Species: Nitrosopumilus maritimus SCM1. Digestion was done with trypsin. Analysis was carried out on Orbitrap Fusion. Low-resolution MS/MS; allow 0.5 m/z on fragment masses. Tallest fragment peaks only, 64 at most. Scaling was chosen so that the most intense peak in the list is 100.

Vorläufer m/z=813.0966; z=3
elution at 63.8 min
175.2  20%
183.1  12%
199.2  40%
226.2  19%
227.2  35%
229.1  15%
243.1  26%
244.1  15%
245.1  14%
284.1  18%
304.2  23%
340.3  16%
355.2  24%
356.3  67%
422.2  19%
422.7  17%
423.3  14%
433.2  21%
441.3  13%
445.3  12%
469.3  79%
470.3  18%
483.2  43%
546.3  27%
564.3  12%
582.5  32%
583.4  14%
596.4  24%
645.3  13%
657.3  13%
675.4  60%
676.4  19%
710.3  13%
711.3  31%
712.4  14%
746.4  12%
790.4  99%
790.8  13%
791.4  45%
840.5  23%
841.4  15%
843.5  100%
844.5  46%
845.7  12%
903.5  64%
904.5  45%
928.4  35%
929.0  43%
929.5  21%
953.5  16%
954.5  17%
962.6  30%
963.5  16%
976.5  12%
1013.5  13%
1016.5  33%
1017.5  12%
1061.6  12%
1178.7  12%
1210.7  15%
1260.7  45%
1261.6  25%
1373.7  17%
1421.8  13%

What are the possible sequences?
LIELLPQEQIDELIDEIEER
Certainty: very strong

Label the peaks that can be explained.
y6 = 790.4; b4 = 469.3; b3 = 356.3; y7 = 903.5; y5 = 675.4; y7 iso1 = 904.5; y10 = 1260.7; a2 = 199.2; y15++ = 928.4; b2 = 227.2; y8 = 1016.5; b5 = 582.5; b12++ = 711.3; y4 = 546.3; y10 iso1 = 1261.6; y2 = 304.2; y3 = 433.2; y1 = 175.2; y5 iso1 = 676.4; b4 iso1 = 470.3; y11 = 1373.7; b6++ = 340.3; b5 iso1 = 583.4; y5-H2O = 657.3; a4 = 441.3; b12 = 1421.8; b5-H2O or y9-H2O++ = 564.3; y8 iso1 = 1017.5

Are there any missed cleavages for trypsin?
Count: 0.

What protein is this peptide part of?
Exosome protein (Nmar_1513, A9A4V5), residues 68 to 87.

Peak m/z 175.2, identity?
The signal at m/z 175.2 corresponds to y1, namely the last residue (R), charge 1+.